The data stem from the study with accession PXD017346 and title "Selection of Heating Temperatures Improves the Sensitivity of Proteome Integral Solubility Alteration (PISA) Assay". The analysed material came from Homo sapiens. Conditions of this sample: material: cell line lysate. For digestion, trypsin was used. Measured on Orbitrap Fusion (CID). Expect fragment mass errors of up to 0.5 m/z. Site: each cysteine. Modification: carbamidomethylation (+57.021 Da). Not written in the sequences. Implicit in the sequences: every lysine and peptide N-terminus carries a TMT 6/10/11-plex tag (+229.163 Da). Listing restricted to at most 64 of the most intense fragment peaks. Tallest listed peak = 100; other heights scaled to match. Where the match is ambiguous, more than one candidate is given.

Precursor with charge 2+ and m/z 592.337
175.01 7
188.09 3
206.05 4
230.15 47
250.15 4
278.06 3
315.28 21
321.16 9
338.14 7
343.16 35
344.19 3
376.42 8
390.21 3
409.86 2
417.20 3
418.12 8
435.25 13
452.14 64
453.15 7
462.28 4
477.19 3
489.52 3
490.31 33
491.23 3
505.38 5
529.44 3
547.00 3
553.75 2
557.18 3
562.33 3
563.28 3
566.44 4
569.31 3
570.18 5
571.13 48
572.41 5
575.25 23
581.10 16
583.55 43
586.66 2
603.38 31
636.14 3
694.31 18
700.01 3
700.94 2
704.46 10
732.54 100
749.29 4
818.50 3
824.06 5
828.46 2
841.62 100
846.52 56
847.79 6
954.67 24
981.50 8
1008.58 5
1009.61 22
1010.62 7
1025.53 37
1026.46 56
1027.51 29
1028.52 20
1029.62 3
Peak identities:
- y1, 175.01
- a1, 315.28
- y2-NH3, 321.16
- y2, 338.14
- b1, 343.16
- y3-NH3, 435.25
- y3, 452.14
- y3 M+1, 453.15
- a2, 462.28
- b2, 490.31
- b2 M+1, 491.23
- a3, 575.25
- y4, 581.10
- precursor-H2O²⁺, 583.55
- b3, 603.38
- y5, 694.31
- a4, 704.46
- b4, 732.54
- a5, 818.50
- b5-H2O, 828.46
- y6, 841.62
- b5, 846.52
- a6, 981.50
- b6, 1009.61
- b6 M+1, 1010.62
Proposed sequence: IFLENYR
Conf.: 99%
Elemental formula: C53[13C]4H87N12[15N]O14
Theoretical neutral mass: 1182.6600 Da
Intensity explained: 63%
Observed mass: 1182.659 Da
Cleavage: one end was not made by the enzyme
Residues the ladder does not order: none